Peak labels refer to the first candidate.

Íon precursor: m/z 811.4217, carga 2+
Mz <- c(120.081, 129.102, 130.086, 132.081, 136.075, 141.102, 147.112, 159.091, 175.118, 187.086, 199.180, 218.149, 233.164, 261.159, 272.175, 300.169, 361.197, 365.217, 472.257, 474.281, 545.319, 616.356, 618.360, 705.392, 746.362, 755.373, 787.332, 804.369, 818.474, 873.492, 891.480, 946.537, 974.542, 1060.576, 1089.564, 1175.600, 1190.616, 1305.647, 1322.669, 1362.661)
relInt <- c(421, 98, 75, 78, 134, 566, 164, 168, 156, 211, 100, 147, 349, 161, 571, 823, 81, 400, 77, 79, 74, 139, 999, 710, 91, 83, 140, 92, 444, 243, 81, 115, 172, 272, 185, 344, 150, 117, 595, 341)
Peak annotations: 147.112 (y1 +K) | 218.149 (y2 +A) | 365.217 (y3 +F) | 618.360 (y6 +PGV) | 705.392 (y7 +S) | 818.474 (y8 +L) | 946.537 (y9 +Q) | 1060.576 (y10 +N) | 1175.600 (y11 +D) | 1322.669 (y12 +F) | 300.169 (b2 +LW) | 804.369 (b6) | 129.102 (y1-H2O) | 130.086 (y1-NH3) | 1305.647 (y12-NH3) | 746.362 (y13-NH3^2+) | 787.332 (b6-NH3) | 272.175 (a2) | 472.257 (internal PGVFA) | 120.081 (F immonium) | 159.091 (W immonium)
Possible peptides:
1. LWFDNQLSPGVFAK 99%
Modified residues: none | Formula: C78H112N18O20 | Theoretical neutral mass: 1620.8300 Da | Error: -0.7 ppm | Share of listed intensity explained: 67% | Bond coverage: 10 of 13 | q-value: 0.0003 | Measured neutral mass: 1620.829 Da

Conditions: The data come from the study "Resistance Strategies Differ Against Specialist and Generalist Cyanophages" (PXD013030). Sample details: organism: Synechococcus; treatment: cyanophage infection. The enzyme used for digestion was trypsin. Instrument and fragmentation method: Q Exactive, HCD.